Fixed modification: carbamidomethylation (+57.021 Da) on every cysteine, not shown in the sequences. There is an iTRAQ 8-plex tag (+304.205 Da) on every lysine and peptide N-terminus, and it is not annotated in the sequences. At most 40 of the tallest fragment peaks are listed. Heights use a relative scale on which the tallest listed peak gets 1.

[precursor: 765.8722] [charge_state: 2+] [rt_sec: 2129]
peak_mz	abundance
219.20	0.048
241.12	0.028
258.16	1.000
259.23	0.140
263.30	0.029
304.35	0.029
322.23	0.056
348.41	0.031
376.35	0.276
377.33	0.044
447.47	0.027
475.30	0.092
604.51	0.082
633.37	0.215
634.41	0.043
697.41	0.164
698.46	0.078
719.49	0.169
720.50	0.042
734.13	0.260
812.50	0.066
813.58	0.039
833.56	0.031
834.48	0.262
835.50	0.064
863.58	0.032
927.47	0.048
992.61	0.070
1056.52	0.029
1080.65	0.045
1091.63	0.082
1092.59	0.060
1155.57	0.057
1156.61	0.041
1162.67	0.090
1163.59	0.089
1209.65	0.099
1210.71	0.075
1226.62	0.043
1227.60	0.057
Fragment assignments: [(376.35, "b(1)"), (834.48, "b(5)"), (719.49, "b(4)"), (697.41, "y(5)"), (1209.65, "b(8)"), (475.30, "b(2)"), (604.51, "b(3)"), (698.46, "y(5) 13C"), (1210.71, "b(8) 13C"), (812.50, "y(6)"), (835.50, "b(5) 13C"), (1155.57, "y(9)"), (322.23, "y(2)"), (927.47, "y(7)"), (1080.65, "b(7)"), (377.33, "b(1) 13C"), (720.50, "b(4) 13C"), (1156.61, "y(9) 13C"), (813.58, "y(6) 13C"), (348.41, "a(1)"), (1056.52, "y(8)"), (304.35, "y(2)-H2O"), (447.47, "a(2)")]
Likeliest peptide: AVEDDFVEM(ox)R (99%)
Chemical formula: C58[13C]7H103N16[15N]O23S; Precursor error: -2.6 ppm; Explained intensity: 45%; Residues whose order the peaks leave open: F6-V7, M9-R10

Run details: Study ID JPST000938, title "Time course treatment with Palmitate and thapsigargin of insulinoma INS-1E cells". The sample was sourced from Rattus rattus. Sample details: material: INS-1E insulinoma cells; strain: INS-1E. The digestion used trypsin. Fragmentation: CID; instrument: LTQ Orbitrap Velos. MS2 resolution: low (0.5 m/z tolerance).